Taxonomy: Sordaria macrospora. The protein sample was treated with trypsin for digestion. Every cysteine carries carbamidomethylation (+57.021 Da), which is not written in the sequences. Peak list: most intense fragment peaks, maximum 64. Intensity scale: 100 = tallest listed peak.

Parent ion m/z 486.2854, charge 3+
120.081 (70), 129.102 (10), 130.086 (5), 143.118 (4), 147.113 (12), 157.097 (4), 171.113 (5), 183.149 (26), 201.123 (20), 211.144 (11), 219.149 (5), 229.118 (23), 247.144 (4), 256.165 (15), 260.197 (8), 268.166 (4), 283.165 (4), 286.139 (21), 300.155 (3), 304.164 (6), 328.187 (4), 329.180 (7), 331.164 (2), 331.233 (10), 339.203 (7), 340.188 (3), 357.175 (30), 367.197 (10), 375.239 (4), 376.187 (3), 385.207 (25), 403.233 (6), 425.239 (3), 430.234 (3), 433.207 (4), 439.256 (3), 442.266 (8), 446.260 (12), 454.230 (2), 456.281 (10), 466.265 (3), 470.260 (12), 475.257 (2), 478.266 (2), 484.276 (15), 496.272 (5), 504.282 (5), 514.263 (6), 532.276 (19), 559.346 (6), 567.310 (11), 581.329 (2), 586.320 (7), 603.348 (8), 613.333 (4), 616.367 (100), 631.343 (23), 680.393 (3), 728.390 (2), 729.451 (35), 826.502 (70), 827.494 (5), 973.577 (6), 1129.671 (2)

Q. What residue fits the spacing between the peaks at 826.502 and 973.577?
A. A difference of 147.075 is observed; it matches phenylalanine (F), residue mass 147.068.

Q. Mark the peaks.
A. immonium F at 120.081 | y1-H2O at 129.102 | y1-NH3 at 130.086 | int IG-CO at 143.118 | y1 at 147.113 | int VG at 157.097 | int IG at 171.113 | int PI-CO at 183.149 | a2 at 201.123 | int PI at 211.144 | int VF-CO at 219.149 | b2 at 229.118 | int VF at 247.144 | int VGV at 256.165 | y2 at 260.197 | int PIG at 268.166 | int EVG at 286.139 | int IDA at 300.155 | int GVF at 304.164 | b3 at 328.187 | y3 at 331.233 | int GIDA at 357.175 | b4-H2O at 367.197 | b4 at 385.207 | int VGVF at 403.233 | y4 at 446.260 | a5 at 456.281 | b5-H2O at 466.265 | b5 at 484.276 | y5 at 559.346 | int PIGIDA at 567.310 | a6 at 603.348 | b6-H2O at 613.333 | y6 at 616.367 | b6 at 631.343 | b7 at 728.390 | y7 at 729.451 | y8 at 826.502 | y9 at 973.577 | y11 at 1129.671

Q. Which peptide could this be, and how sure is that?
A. VEVGVFPIGIDAIK - almost certain, 99%

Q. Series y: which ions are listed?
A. y1, y2, y3, y4, y5, y6, y7, y8, y9 and y11.

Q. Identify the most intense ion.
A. You are looking at y6 at m/z 616.367, which corresponds to the last 6 residues (GIDAIK), charge 1+.

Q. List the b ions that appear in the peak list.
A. b2, b3, b4, b5, b6 and b7.

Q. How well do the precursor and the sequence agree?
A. The computed m/z is 486.2852; the error is therefore +0.4 ppm.